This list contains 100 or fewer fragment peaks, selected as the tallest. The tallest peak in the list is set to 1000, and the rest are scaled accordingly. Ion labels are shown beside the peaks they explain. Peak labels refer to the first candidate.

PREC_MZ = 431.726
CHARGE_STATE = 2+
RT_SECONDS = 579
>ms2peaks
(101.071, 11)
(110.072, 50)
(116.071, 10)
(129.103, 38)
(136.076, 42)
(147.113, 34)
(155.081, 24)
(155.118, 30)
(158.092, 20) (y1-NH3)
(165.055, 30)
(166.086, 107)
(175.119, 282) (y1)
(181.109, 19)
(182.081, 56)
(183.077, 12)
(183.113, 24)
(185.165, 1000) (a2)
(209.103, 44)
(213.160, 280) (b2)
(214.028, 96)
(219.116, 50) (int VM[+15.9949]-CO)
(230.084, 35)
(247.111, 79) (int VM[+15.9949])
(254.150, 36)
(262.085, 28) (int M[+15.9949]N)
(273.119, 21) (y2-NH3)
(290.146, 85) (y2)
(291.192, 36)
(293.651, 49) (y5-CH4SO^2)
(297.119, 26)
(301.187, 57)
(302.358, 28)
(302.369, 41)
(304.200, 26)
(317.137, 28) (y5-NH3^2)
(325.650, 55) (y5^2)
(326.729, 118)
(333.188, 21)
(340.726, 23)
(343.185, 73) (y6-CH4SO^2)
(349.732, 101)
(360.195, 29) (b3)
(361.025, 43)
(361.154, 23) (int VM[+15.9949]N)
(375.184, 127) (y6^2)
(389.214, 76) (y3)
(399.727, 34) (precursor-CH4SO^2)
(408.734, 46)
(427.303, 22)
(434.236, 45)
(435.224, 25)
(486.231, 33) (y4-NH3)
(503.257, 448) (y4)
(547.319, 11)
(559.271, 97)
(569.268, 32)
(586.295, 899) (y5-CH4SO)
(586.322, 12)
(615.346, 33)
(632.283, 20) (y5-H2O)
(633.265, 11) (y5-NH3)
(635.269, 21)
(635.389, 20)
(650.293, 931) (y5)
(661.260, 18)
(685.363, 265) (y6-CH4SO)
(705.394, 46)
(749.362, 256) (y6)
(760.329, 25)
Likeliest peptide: IVM[+15.9949]NVDR - 0.99
Modifications: oxidation on M3 | Formula: C35H63N11O12S | Monoisotopic mass: 861.4378 Da | Intensity explained: 76% | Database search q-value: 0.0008 | Order taken from the database: none

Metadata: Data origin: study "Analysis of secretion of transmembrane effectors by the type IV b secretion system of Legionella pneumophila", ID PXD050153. The sample analysed here came from Legionella pneumophila. The peptides result from digestion with trypsin. Data were collected with HCD fragmentation on Q Exactive.